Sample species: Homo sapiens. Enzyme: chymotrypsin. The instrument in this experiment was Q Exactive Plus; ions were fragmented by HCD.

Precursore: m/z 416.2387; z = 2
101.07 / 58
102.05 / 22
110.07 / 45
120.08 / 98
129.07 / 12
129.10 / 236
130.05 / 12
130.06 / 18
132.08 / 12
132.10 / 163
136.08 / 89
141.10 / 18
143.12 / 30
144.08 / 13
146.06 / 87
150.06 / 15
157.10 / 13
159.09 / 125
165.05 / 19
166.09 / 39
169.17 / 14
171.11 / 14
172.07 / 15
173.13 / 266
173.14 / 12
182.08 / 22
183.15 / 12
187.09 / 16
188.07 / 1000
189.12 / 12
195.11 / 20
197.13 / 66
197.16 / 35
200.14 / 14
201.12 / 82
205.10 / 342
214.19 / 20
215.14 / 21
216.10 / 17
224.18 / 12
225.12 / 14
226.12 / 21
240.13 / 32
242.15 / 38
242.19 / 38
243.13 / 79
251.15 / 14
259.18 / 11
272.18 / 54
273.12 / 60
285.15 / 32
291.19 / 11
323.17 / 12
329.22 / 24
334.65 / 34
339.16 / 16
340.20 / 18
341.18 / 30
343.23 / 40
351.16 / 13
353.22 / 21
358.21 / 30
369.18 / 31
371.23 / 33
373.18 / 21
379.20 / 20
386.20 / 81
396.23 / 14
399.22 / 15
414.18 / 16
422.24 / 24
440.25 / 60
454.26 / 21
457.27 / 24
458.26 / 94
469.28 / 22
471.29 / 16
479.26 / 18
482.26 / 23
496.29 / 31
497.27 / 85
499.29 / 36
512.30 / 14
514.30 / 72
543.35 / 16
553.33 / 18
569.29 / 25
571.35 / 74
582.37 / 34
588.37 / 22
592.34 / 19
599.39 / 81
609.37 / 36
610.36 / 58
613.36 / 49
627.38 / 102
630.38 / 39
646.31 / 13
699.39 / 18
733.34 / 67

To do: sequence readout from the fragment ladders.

Precursor m/z 416.2387 at 2+ works out to 830.463 Da neutral mass.

The b ions, taken from the N-terminus, build up from a proton (1.007):
b2 242.19: +241.18 = a gap that may be K + L/I (this step gives no order)
b3 343.23: +101.04 = T
b4 457.27: +114.04 = N
b5 514.30: +57.03 = G
b6 627.38: +113.08 = L/I
Delta mass, final b ion to full peptide (MH+ minus water): 186.08 = W

Partial sequence: (241.18 Da)TNGLW. I and L are not distinguished.

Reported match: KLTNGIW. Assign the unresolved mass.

- KL: calculated 241.179, observed 241.18
Peptide mass: 830.465 Da (calculated).

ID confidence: high
Fragment annotation:
ion	m/z
y_1	205.10
b_2	242.19
b_3	343.23
b_4	457.27
b_5	514.30
b_6	627.38
y_1-H2O	187.09
b_2-H2O	224.18
b_4-NH3	440.25
b_5-H2O	496.29
b_5-NH3	497.27
b_6-H2O	609.37
b_6-NH3	610.36
a_2	214.19
a_6	599.39
internal-TNG	273.12
internal-NGI	285.15
internal-LTNG	386.20
imm. W	159.09